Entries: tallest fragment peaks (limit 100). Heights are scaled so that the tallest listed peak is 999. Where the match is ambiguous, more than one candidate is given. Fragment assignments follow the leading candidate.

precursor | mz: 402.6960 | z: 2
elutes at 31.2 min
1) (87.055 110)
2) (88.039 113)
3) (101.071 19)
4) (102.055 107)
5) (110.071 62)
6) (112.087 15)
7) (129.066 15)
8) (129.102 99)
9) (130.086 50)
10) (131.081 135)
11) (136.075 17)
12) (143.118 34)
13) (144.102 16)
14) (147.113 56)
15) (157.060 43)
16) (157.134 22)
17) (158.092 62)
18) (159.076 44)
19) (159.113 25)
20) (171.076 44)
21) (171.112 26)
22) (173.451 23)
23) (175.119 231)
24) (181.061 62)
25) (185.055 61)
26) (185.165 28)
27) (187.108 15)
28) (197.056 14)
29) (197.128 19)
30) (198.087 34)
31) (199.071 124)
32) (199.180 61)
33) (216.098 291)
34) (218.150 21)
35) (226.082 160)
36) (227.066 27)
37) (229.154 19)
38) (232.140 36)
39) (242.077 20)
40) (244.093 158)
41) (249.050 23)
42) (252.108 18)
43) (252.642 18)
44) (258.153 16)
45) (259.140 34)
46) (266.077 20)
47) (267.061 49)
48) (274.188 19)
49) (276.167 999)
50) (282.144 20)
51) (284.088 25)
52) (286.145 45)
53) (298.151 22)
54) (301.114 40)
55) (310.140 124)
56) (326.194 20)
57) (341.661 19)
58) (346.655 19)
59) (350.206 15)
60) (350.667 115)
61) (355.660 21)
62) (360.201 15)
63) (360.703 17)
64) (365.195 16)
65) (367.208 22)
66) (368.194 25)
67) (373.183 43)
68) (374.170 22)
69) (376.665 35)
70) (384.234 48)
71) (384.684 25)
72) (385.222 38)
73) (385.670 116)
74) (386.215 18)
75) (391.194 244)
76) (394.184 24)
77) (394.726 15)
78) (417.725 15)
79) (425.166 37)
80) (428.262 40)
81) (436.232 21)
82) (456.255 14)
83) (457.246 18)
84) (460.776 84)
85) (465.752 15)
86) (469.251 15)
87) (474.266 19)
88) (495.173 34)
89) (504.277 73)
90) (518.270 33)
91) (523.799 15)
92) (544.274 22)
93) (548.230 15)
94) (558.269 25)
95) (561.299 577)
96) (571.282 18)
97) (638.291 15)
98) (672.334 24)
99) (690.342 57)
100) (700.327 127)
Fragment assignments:
- a1, 87.055
- immonium D, 88.039
- immonium E, 102.055
- immonium R-NH3, 112.087
- int GL-CO, 143.118
- y1-NH3, 158.092
- int GL, 171.112
- y1, 175.119
- a2, 216.098
- b2-H2O, 226.082
- b2-NH3, 227.066
- b2, 244.093
- y4++, 252.642
- y2-H2O, 258.153
- y2-NH3, 259.140
- y2, 276.167
- b3-NH3, 284.088
- b3, 301.114
- y3-H2O, 373.183
- y3-NH3, 374.170
- y3, 391.194
- prec-NH3++, 394.184
- y4, 504.277
- y5-NH3, 544.274
- y5, 561.299
- y6-H2O, 672.334
- y6, 690.342
Putative IDs: {"NEGLDTR": 0.99}
Modifications: none | Calculated monoisotopic mass: 803.3773 Da | Share of listed intensity explained: 57% | Backbone bonds with an ion: 6 of 6 | Observed mass: 803.377 Da

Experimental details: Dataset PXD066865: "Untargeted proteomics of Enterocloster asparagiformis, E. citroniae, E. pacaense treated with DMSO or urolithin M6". The proteins underwent trypsin digestion. Data were collected on Orbitrap Fusion.